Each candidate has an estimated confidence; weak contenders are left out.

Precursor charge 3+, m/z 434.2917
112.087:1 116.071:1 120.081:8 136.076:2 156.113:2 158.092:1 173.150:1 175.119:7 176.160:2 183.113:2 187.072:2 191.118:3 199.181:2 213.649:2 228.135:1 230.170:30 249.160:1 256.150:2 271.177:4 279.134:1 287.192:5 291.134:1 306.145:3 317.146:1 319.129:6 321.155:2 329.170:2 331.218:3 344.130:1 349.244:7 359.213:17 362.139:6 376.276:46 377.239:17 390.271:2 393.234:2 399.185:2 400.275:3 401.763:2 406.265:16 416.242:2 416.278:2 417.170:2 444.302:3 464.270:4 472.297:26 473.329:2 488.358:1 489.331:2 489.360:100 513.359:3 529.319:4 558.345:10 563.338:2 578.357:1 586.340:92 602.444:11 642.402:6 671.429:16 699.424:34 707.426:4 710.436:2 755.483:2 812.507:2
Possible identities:
1) (tmt)-ELNLILK(tmt) (0.99)
Elemental formula: C55[13C]8H111N11[15N]2O15
Calculated monoisotopic mass: 1299.8532 Da
Precursor mass error: +0.1 ppm
Intensity explained: 71%
Observed mass: 1299.853 Da
Residues the ladder does not order: none
Fragment ions:
112.087 1 unknown
116.071 1 unknown
120.081 8 unknown
136.076 2 unknown
156.113 2 unknown
158.092 1 unknown
173.150 1 unknown
175.119 7 unknown
176.160 2 unknown
183.113 2 unknown
187.072 2 unknown
191.118 3 unknown
199.181 2 unknown
213.649 2 unknown
228.135 1 int(LN)
230.170 30 tag ion
249.160 1 unknown
256.150 2 unknown
271.177 4 unknown
279.134 1 unknown
287.192 5 unknown
291.134 1 unknown
306.145 3 unknown
317.146 1 unknown
319.129 6 unknown
321.155 2 unknown
329.170 2 unknown
331.218 3 a1
344.130 1 unknown
349.244 7 unknown
359.213 17 b1
362.139 6 unknown
376.276 46 y1
377.239 17 unknown
390.271 2 unknown
393.234 2 unknown
399.185 2 unknown
400.275 3 unknown
401.763 2 unknown
406.265 16 unknown
416.242 2 unknown
416.278 2 unknown
417.170 2 unknown
444.302 3 a2
464.270 4 unknown
472.297 26 b2
473.329 2 unknown
488.358 1 unknown
489.331 2 unknown
489.360 100 y2
513.359 3 unknown
529.319 4 unknown
558.345 10 a3
563.338 2 unknown
578.357 1 unknown
586.340 92 b3
602.444 11 y3
642.402 6 unknown
671.429 16 a4
699.424 34 b4
707.426 4 unknown
710.436 2 unknown
755.483 2 unknown
812.507 2 b5

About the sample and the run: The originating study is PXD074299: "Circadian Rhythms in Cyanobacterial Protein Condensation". The sample was obtained from Synechococcus elongatus PCC 7942 = FACHB-805. Sample conditions: strain: PCC 7942; time: dusk; extract: soluble supernatant fraction. Enzyme: trypsin. Spectra were recorded on Orbitrap Fusion Lumos using HCD fragmentation.